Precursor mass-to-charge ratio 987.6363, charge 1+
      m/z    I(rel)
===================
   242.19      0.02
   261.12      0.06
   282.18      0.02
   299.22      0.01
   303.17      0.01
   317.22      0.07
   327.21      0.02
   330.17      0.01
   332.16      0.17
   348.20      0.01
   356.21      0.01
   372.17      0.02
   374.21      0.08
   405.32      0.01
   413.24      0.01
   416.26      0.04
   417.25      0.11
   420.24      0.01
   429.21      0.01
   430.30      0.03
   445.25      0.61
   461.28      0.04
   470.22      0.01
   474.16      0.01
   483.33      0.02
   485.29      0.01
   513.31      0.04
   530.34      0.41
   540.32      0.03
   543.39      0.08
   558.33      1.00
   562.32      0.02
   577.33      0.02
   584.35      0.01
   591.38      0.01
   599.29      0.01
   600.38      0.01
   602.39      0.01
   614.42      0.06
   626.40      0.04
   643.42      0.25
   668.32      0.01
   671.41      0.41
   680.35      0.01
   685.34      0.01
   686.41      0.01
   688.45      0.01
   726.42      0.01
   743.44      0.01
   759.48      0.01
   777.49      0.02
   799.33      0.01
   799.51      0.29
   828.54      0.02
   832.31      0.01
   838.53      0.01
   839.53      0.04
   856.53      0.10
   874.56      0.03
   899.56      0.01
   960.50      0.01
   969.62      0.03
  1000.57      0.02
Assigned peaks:
317.22: y3 +KGI
430.30: y4 +I
543.39: y5 +L
614.42: y6 +A
777.49: y7 +Y
874.56: y8 +P
374.21: b3 +LPY
445.25: b4 +A
558.33: b5 +L
671.41: b6 +I
799.51: b7 +K
856.53: b8 +G
540.32: b5-H2O
838.53: b8-H2O
417.25: a4
530.34: a5
643.42: a6
828.54: a8
969.62: precursor-H2O
242.19: int(IK)
261.12: int(PY)
332.16: int(PYA)
348.20: int(YAL)
461.28: int(YALI)
Putative peptide: LPYALIKGI
Estimated probability: 0.99
Modifications: none; Calculated monoisotopic mass: 986.6165 Da; Share of listed intensity explained: 86%; Cleavages seen: 8 of 8; Protein match: Cystic fibrosis transmembrane conductance regulator (CFTR, P13569); Protein's organism: Homo sapiens

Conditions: Organism(s): Homo sapiens. Conditions of this sample: material: pancreatic islets; clinical group: non-diabetic donor; treatment: none (untreated); extract: HLA class I-bound peptides (W6/32 immunoprecipitation). Take into account that no protease digestion was applied to these peptides. Data acquired on timsTOF SCP.